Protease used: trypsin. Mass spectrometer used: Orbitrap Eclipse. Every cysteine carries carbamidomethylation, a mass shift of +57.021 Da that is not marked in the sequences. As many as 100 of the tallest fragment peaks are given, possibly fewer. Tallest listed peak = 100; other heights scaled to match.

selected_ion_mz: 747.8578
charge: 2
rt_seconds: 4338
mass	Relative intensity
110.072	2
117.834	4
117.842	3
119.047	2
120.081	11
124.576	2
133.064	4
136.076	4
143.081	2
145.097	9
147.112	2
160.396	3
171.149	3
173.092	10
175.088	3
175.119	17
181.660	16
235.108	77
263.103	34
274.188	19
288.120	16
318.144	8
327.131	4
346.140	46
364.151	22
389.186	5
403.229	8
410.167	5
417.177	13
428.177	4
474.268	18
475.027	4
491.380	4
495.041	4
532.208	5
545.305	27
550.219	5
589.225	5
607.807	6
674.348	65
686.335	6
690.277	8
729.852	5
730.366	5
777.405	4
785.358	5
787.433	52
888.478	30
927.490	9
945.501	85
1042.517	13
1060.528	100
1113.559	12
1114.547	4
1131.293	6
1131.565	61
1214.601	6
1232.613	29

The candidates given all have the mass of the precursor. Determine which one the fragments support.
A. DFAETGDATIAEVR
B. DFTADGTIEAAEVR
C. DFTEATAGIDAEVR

B, peptide DFTADGTIEAAEVR. For the b and y ions, the match counts are 6 for A, 15 for B and 8 for C.

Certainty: confident, 99%
Labelled peaks: 120.081 = Imm-F, 143.081 = internal-AA, 145.097 = internal-TA-CO, 173.092 = internal-TA, 175.119 = y1, 235.108 = a2, 263.103 = b2, 274.188 = y2, 288.120 = internal-TAD, 346.140 = b3-H2O, 364.151 = b3, 403.229 = y3, 417.177 = b4-H2O, 474.268 = y4, 532.208 = b5-H2O, 545.305 = y5, 550.219 = b5, 589.225 = b6-H2O, 607.807 = y12-H2O++, 674.348 = y6, 690.277 = b7-H2O, 787.433 = y7, 888.478 = y8, 927.490 = y9-H2O, 945.501 = y9, 1042.517 = y10-H2O, 1060.528 = y10, 1113.559 = y11-H2O, 1114.547 = y11-NH3, 1131.565 = y11, 1214.601 = y12-H2O, 1232.613 = y12